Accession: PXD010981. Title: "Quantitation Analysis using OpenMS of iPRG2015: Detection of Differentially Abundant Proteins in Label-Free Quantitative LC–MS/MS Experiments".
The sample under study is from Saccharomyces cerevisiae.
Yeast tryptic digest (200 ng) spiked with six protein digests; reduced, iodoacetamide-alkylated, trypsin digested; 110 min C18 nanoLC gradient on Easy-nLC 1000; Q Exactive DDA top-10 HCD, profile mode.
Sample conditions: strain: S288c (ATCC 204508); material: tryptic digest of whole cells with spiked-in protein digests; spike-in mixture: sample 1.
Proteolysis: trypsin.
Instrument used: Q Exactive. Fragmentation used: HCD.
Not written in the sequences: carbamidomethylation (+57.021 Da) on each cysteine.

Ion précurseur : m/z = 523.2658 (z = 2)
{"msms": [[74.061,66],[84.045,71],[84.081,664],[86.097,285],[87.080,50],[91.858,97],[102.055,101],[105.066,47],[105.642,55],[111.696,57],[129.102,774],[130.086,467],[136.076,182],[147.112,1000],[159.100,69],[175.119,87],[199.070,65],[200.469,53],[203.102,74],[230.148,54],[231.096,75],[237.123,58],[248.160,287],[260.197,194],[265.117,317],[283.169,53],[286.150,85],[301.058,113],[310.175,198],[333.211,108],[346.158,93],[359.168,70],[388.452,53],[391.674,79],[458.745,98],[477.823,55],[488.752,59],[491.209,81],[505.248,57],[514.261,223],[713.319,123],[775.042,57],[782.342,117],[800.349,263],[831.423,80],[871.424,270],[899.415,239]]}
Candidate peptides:
- ERNPSESVK (prob. 95%)
Mods: none
Chemical formula: C42H72N14O17
Error: -2.8 ppm
Bond coverage: 5 of 8
Protein: Zinc finger chaperone ZPR1 (ZPR1, P53303)
Position in protein: 258-266
Protein's organism: Saccharomyces cerevisiae
Observed mass: 1044.517 Da
Marked peaks: 147.112: y1 +K | 333.211: y3 +SV | 458.745: y8++ | 286.150: b2 +ER | 713.319: b6 | 800.349: b7 +S | 899.415: b8 +V | 129.102: y1-H2O | 130.086: y1-NH3 | 782.342: b7-H2O | 391.674: b7-H2O++ | 102.055: a1 | 871.424: a8 | 514.261: precursor-H2O++ | 84.045: Imm-E-H2O | 84.081: Imm-K-NH3